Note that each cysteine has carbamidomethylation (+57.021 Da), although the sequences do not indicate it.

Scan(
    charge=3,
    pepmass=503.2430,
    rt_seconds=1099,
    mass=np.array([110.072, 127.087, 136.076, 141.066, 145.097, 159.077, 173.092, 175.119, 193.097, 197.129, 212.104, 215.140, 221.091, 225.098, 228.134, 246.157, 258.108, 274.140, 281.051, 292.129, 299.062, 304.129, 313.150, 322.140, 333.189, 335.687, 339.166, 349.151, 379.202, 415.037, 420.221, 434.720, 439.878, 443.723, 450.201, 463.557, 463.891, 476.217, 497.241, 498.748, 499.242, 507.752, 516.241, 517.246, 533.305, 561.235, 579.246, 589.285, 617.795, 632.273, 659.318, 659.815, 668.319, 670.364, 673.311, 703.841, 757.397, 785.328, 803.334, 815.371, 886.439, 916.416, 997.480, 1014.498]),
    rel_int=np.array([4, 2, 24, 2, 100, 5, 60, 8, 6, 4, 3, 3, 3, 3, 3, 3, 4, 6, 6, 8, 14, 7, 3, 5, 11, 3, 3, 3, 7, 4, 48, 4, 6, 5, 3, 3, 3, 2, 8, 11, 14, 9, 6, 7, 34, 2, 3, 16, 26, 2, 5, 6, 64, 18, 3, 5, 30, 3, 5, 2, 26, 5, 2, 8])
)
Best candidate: TATGYQESHLSSAR
How sure: 99%
Molecular formula: C62H98N20O24 | Mass error: +0.6 ppm | Protein: Nuclear pore membrane glycoprotein 210 (NUP210, Q8TEM1) | Position in protein: 859-872 | Organism: Homo sapiens | Residues the ladder does not order: none
Assignments: 110.072: immonium H; 136.076: immonium Y; 141.066: int(TG-H2O); 145.097: a2; 159.077: int(TG); 173.092: b2; 175.119: y1; 193.097: int(GY-CO); 221.091: int(GY); 225.098: int(SH); 246.157: y2; 258.108: int(QE); 274.140: b3; 292.129: int(YQ); 304.129: int(TGY-H2O); 313.150: b4-H2O; 322.140: int(TGY); 333.189: y3; 335.687: y6++; 349.151: int(GYQ); 379.202: y7++; 420.221: y4; 434.720: y8-H2O++; 443.723: y8++; 450.201: int(TGYQ); 476.217: b5-H2O; 497.241: p-H2O+++; 498.748: y9-H2O++; 499.242: y9-NH3++; 507.752: y9++; 533.305: y5; 589.285: y10++; 617.795: y11++; 659.318: y12-H2O++; 659.815: y12-H2O++ 13C; 668.319: y12++; 670.364: y6; 703.841: y13++; 757.397: y7; 886.439: y8; 997.480: y9-NH3; 1014.498: y9

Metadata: Biological source: Homo sapiens. Fragmentation mode: HCD.